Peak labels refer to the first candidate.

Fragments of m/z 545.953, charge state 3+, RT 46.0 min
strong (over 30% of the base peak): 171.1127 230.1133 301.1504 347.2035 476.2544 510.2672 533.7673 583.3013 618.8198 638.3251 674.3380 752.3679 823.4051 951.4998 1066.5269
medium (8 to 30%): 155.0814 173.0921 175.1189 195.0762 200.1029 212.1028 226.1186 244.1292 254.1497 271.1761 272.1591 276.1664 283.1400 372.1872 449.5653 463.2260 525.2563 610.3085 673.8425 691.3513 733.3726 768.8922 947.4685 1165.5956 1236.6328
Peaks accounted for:
y1 +R 175.1189
y2 +T 276.1664
y3 +A 347.2035
y4 +Y 510.2672
y5 +Q 638.3251
y6 +N 752.3679
y7 +A 823.4051
y8 +K 951.4998
y8^2+ 476.2544
y9 +D 1066.5269
y9^2+ 533.7673
y10 +V 1165.5956
y10^2+ 583.3013
y11 +A 1236.6328
y11^2+ 618.8198
y13^2+ +TQ 733.3726
y14^2+ +A 768.8922
b2 +VA 171.1127
b3 +T 272.1591
y9-NH3^2+ 525.2563
y11-NH3^2+ 610.3085
y12-H2O^2+ 673.8425
y12-NH3^2+ 674.3380
b3-H2O 254.1497
int. AT-H2O 155.0814
int. AT 173.0921
int. QA 200.1029
int. TQ-H2O 212.1028
int. TQ 230.1133
int. DK 244.1292
int. ATQ-H2O 283.1400
int. ATQ 301.1504
int. ATQA 372.1872
Likeliest peptide: VATQAVDKANQYATR
How sure: 99%
Mods: none; Chemical formula: C69H114N22O24; Theoretical neutral mass: 1634.8376 Da; Explained intensity: 90%; Taxon: Ruegeria pomeroyi; Observed mass: 1634.837 Da

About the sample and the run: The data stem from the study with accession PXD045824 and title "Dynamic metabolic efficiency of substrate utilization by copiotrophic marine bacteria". Species in the dataset: Alteromonas macleodii and Ruegeria pomeroyi DSS-3. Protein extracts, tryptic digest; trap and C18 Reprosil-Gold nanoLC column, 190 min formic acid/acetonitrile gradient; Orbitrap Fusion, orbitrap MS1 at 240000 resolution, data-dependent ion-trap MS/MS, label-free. The sample: strain: DSS-3; material: cells; medium: glucose + acetate. Cleaved with trypsin. The instrument used was Orbitrap Fusion.